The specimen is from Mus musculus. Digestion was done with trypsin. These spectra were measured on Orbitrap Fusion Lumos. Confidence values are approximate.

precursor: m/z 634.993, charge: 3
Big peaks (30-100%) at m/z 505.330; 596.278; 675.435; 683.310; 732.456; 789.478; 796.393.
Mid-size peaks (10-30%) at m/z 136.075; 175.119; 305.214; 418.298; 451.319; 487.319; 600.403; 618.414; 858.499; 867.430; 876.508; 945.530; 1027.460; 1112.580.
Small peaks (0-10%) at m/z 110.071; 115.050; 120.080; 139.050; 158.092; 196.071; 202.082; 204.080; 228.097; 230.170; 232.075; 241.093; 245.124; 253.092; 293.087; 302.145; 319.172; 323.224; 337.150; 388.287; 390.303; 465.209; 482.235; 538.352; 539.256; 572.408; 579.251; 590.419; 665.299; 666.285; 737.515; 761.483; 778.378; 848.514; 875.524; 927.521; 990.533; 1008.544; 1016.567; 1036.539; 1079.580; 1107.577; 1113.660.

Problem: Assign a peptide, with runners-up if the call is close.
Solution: (+304.21)-ISIGGGSC(+57.02)AISGGYGSR (99%)

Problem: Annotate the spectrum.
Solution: 115.050 is int. GG, 136.075 is Y immonium, 158.092 is y1-17, 175.119 is y1, 202.082 is int. GGS, 204.080 is int. C(+57.02)A-28, 232.075 is int. C(+57.02)A, 245.124 is y2-17, 302.145 is y3-17, 305.214 is whole tag, 319.172 is y3, 390.303 is a1, 418.298 is b1, 465.209 is y4-17, 482.235 is y4, 487.319 is b2-18, 505.330 is b2, 539.256 is y5, 579.251 is y6-17, 590.419 is a3, 596.278 is y6, 600.403 is b3-18, 618.414 is b3, 665.299 is y7-18, 666.285 is y7-17, 675.435 is b4, 683.310 is y7, 732.456 is b5, 761.483 is a6, 778.378 is y8-18, 789.478 is b6, 796.393 is y8, 848.514 is a7, 858.499 is b7-18, 867.430 is y9, 876.508 is b7, 1008.544 is a8, 1027.460 is y10, 1036.539 is b8, 1079.580 is a9, 1107.577 is b9